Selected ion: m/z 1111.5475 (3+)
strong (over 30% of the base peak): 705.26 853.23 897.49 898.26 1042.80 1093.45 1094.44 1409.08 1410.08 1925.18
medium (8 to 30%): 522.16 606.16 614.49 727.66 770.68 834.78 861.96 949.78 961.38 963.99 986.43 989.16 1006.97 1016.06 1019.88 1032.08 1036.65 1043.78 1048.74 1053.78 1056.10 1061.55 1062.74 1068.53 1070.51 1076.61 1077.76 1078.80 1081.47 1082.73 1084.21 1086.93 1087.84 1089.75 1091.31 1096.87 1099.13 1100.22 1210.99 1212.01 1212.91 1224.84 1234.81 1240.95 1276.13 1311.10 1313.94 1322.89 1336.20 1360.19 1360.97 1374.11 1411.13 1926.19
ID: SFGQMLDAMNQVLETGAMPTPAPSMLPTIQR
Posterior probability: 0.90
Alternative assignments: none
Formula: C143H234N38O45S4
Error: +4.0 ppm
Bond coverage: 9 of 30
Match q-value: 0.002
Species: Selaginella moellendorffii
Matched peaks:
1409.08 y13 or b27 2+
705.26 y13 2+
853.23 b16-H2O 2+
1925.18 b18
1042.80 y9
897.49 b17 2+
1210.99 y11
770.68 y14 2+
1926.19 b18 isotope
1043.78 y9 isotope
614.49 y5
606.16 y11 2+
522.16 y9 2+
1322.89 b12
949.78 y18 2+
727.66 y6
834.78 y16 2+
1096.87 y10-NH3

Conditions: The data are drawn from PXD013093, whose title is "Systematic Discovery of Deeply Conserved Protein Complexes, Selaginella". Sampled organism(s): Selaginella moellendorffii. Recorded for this sample: run type: fraction series; material: green tissue; extract: native protein extract, size exclusion chromatography; fraction: SEC fraction 20. enzyme=trypsin. Data were collected on Orbitrap Fusion Lumos. MS2 resolution: low (0.5 m/z tolerance).